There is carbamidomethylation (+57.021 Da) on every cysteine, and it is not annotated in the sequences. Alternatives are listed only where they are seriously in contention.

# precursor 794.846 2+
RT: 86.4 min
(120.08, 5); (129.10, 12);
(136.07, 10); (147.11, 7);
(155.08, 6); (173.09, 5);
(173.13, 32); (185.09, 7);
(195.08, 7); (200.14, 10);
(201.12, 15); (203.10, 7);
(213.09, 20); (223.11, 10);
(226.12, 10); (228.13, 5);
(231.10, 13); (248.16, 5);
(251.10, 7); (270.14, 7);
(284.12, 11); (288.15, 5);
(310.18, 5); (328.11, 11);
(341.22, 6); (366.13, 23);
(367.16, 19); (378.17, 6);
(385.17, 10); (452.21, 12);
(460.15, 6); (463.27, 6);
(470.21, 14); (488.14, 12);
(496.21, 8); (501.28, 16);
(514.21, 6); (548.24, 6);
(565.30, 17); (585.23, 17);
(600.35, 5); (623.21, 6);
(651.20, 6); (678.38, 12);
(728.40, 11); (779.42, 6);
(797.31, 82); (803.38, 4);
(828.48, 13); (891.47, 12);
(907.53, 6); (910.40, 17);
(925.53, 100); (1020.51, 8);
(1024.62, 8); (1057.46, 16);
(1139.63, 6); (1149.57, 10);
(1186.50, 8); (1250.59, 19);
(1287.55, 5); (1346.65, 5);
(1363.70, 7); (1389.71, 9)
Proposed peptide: ETATEFLPDDCYK, very strong
Molecular formula: C69H101N15O26S | Monoisotopic mass: 1587.6763 Da | Explained intensity: 38% | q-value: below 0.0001 | Organism: Mytilus edulis | Precursor neutral mass: 1587.677 Da
Marked peaks: 797.31 is y(6), 213.09 is b(2)-18, 910.40 is y(7), 585.23 is y(4), 1057.46 is y(8), 470.21 is y(3), 231.10 is b(2), 129.10 is y(1)-18, 488.14 is PDDC internal, 284.12 is b(3)-18, 328.11 is PDD internal, 385.17 is b(4)-18, 136.07 is Imm-Y, 1186.50 is y(9), 203.10 is a(2), 147.11 is y(1), 514.21 is b(5)-18, 378.17 is TEF internal, 651.20 is PDDCY internal, 120.08 is Imm-F, 1287.55 is y(10), 310.18 is y(2)
Probably mixed in: TVSYDVPPQEILTK, charge 2, m/z 795.42; its peaks: 201.12 is b(2), 248.16 is y(2), 288.15 is b(3), 828.48 is y(7), 925.53 is y(8), 1139.63 is y(10), 1389.71 is y(12)

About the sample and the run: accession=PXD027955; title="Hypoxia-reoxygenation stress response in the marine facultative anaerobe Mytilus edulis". Origin (species): Mytilus edulis. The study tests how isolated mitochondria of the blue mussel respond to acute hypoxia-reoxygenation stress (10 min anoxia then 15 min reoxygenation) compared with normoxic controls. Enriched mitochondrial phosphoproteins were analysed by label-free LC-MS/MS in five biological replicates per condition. Conditions of this sample: material: digestive gland mitochondria; extract: phosphoprotein enrichment; treatment: normoxic control. Proteins were cut into peptides with trypsin. The mass spectrometer was Q Exactive.